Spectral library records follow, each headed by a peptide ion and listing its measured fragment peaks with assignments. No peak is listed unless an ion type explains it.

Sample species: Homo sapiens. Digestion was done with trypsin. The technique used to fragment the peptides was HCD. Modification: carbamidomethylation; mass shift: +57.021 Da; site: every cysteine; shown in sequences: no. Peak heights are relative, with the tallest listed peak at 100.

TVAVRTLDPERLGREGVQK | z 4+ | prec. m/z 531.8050
101.072 9% "Imm-Q"
102.056 2% "Imm-E"
129.103 29% "y1-18"
130.087 12% "y1-17"
143.118 11% "internal VA-28"
147.113 13% "y1"
171.113 4% "internal VA"
173.129 100% "a2"
201.124 17% "b2"
258.145 3% "y2-17"
272.160 2% "b3"
423.574 96% "y11^3"
506.543 3% "y18^4"
521.812 3% "y9^2"
527.300 3% "precursor-18^4"
527.549 3% "precursor-17^4"
585.329 3% "y15^3"
617.342 5% "b17^3"
618.348 6% "y16^3"
625.850 5% "y11-18^2"
626.347 12% "y11-17^2"
634.858 77% "y11^2"
642.029 91% "y17^3"
660.032 7% "b18^3"
675.053 13% "y18^3"
799.439 2% "y14^2"
838.480 2% "b8-18"
856.489 39% "b8"
Confidence in the match: 99%

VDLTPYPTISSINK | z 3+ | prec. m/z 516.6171
129.103 59% "y1-18"
130.087 30% "y1-17"
136.076 100% "Imm-Y"
147.113 40% "y1"
171.113 25% "internal TP-28"
173.129 25% "internal IS-28"
181.097 18% "internal TP-18"
183.114 6% "internal IS-18"
187.108 23% "a2"
187.145 47% "internal LT-28"
197.129 20% "internal LT-18"
199.108 20% "internal TP"
201.124 42% "internal IS"
215.104 37% "b2"
215.139 27% "internal LT"
229.119 18% "internal DL"
233.129 48% "internal PY-28"
244.130 6% "y2-17"
261.124 30% "internal PY"
261.156 34% "y2"
328.187 6% "b3"
374.240 11% "y3"
421.242 5% "y8-18^2"
429.234 7% "b4"
430.248 32% "y8^2"
461.271 12% "y4"
508.277 13% "b5-18"
526.285 20% "b5"
548.306 38% "y5"
551.297 7% "y10-18^2"
661.390 26% "y6"
671.343 5% "b6-18"
762.438 24% "y7"
774.423 5% "precursor^2"
841.485 31% "y8-18"
859.489 27% "y8"
1101.596 5% "y10-18"
Confidence in the match: 99%

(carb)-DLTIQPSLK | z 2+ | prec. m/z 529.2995
101.071 7% "Imm-Q"
129.102 25% "y1-18"
130.086 10% "y1-17"
131.045 15% "a1"
147.113 14% "y1"
159.040 11% "b1"
185.092 8% "internal PS"
187.144 23% "internal LT-28"
197.128 11% "internal LT-18"
201.123 26% "internal SL"
215.139 10% "internal LT"
226.118 5% "internal QP"
242.149 14% "internal IQ"
260.197 11% "y2"
272.124 23% "b2"
280.165 7% "internal PSL-18"
298.176 6% "internal PSL"
343.197 8% "internal TIQ"
347.229 13% "y3"
355.160 27% "b3-18"
373.169 7% "b3"
426.238 4% "internal IQPS"
426.269 10% "y4-18"
444.281 100% "y4"
468.247 6% "b4-18"
554.330 22% "y5-18"
555.312 32% "y5-17"
572.340 11% "y5"
685.425 20% "y6"
786.473 34% "y7"
Confidence in the match: 99%

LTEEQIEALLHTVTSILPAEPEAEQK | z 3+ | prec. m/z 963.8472
141.103 2% "internal PA-28"
169.098 3% "internal PA"
197.130 2% "b2-18"
215.140 2% "b2"
258.145 2% "y2-17"
275.173 2% "y2"
284.162 4% "internal TVT-18"
298.141 6% "internal PAE"
302.173 2% "internal TVT"
326.173 2% "b3-18"
360.142 2% "internal TEE"
386.206 1% "y3-18"
439.230 2% "internal HTVT"
473.226 2% "b4"
475.253 4% "y4"
488.202 2% "internal TEEQ"
499.746 13% "y9^2"
556.292 4% "y10^2"
601.284 3% "b5"
680.864 2% "b12-18^2"
689.866 2% "b12^2"
701.350 24% "y6"
714.371 2% "b6"
730.896 3% "b13-17^2"
739.404 5% "b13^2"
780.919 2% "b14-18^2"
789.926 2% "b14^2"
812.378 3% "y7-18"
824.437 5% "b15-18^2"
830.388 5% "y7"
833.440 2% "b15^2"
880.981 6% "b16-18^2"
889.989 2% "b16^2"
901.431 5% "y8"
914.450 1% "b8"
937.523 2% "b17-18^2"
938.024 3% "b17-18^2 13C"
946.529 2% "b17^2"
980.470 2% "y9-18"
998.484 100% "y9"
1027.534 2% "b9"
1111.569 20% "y10"
1140.618 2% "b10"
1224.653 2% "y11"
1412.744 2% "y13"
Confidence in the match: 99%

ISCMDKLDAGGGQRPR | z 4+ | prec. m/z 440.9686
101.071 9% "Imm-Q"
104.053 20% "Imm-M"
112.087 7% "Imm-R-17"
129.066 5% "internal AG"
133.043 17% "Imm-C(cam)"
173.129 39% "a2"
175.119 22% "y1"
201.124 28% "b2"
220.075 8% "internal SC-28"
244.129 9% "internal DK"
248.070 48% "internal SC"
264.083 5% "internal CM-28"
272.172 20% "y2"
292.079 5% "internal CM"
357.215 5% "internal DKL"
364.201 25% "y7^2"
385.551 5% "y11^3"
399.721 100% "y8^2"
457.233 50% "y9^2"
467.574 5% "y13^3"
513.775 64% "y10^2"
520.923 29% "y14^3"
549.931 48% "y15^3"
550.264 56% "y15^3 13C"
577.823 88% "y11^2"
626.825 9% "y12-17^2"
635.337 53% "y12^2"
653.352 5% "y6-17"
700.858 66% "y13^2"
710.369 20% "y7-17"
896.427 18% "y9-17"
Confidence in the match: 99%